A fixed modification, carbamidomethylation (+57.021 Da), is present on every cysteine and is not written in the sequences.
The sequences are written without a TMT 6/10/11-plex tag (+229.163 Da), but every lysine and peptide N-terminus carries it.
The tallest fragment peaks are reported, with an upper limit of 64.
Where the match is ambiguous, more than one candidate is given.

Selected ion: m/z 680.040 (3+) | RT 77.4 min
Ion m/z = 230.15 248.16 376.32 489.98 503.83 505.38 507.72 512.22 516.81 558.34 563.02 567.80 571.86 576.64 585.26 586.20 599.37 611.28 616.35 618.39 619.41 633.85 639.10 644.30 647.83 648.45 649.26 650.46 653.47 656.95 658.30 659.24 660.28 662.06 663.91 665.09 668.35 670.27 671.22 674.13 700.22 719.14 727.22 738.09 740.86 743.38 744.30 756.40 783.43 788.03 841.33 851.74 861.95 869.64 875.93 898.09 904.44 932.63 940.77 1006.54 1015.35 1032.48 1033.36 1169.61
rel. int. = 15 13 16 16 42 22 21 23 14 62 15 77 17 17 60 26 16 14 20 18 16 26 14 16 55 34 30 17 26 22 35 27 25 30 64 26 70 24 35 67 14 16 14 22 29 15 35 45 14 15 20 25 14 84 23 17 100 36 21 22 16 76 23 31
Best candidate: QSIPTLHQCQQSLLR
Confidence: 0.99
PTMs: only the fixed ones
Formula: C84[13C]4H149N26[15N]O26S
Share of listed intensity explained: 48%
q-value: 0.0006
Protein's organism: Paratrimastix pyriformis
Precursor neutral mass: 2037.098 Da
Matched peaks: b7^2 (503.83); y8^2 (516.81); b3 (558.34); b8^2 (567.80); y9^2 (585.26); y5-17 (599.37); y5 (616.35); b9^2 (647.83); prec-18^3 (674.13); y12^2 (740.86); y6 (744.30); b5 (756.40); b6 (869.64); b13^2 (875.93); y7 (904.44); b14^2 (932.63); b7 (1006.54); y8 (1032.48); y8+i (1033.36); y9 (1169.61)

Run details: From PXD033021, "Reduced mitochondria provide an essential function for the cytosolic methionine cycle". The sample analysed here came from Paratrimastix pyriformis. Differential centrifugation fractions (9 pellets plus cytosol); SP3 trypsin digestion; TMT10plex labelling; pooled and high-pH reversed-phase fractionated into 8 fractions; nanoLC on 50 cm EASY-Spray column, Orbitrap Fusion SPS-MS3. Conditions of this sample: material: cells; tmt channels: differential centrifugation subcellular fractions (LOPIT). Protein cleavage by trypsin. Instrument: Orbitrap Fusion (fragmentation by CID). Fragments were measured at unit resolution, so match them within 0.5 m/z.